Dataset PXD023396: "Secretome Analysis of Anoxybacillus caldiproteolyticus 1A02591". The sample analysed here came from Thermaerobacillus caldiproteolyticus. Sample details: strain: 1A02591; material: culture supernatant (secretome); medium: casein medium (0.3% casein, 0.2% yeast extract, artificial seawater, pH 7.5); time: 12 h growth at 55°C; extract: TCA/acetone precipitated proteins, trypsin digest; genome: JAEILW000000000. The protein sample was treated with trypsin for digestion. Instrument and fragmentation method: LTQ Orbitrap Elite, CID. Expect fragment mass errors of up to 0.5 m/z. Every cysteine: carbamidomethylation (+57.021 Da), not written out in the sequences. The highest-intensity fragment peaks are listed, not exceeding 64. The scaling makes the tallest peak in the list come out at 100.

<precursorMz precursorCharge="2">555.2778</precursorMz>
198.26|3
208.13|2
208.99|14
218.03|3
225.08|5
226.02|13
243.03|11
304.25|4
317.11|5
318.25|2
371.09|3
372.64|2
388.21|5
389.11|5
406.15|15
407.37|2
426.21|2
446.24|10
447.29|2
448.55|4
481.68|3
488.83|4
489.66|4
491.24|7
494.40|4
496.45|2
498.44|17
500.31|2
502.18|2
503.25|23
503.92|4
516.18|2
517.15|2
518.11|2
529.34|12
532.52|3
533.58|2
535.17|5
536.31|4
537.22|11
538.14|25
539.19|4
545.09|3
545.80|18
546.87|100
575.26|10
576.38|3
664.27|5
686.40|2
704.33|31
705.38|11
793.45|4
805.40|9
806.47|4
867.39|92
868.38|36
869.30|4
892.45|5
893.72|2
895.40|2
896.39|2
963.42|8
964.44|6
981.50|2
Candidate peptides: {"NKYEEEVAK": "99%"}
Formula: C48H76N12O18 | Cleavages seen: 8 of 8 | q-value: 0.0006 | Species: Thermaerobacillus caldiproteolyticus | Observed mass: 1108.541 Da | Order not shown by the fragments: none
Peaks accounted for: 218.03 (y2+), 225.08 (b2-H2O+), 226.02 (b2-NH3+), 243.03 (b2+), 317.11 (y3+), 388.21 (b3-H2O+), 389.11 (b3-NH3+), 406.15 (b3+), 446.24 (y4+), 447.29 (y4+ isotope), 498.44 (y8++), 535.17 (b4+), 575.26 (y5+), 576.38 (y5+ isotope), 664.27 (b5+), 686.40 (y6-H2O+), 704.33 (y6+), 705.38 (y6+ isotope), 793.45 (b6+), 867.39 (y7+), 868.38 (y7+ isotope), 892.45 (b7+), 963.42 (b8+), 964.44 (b8+ isotope)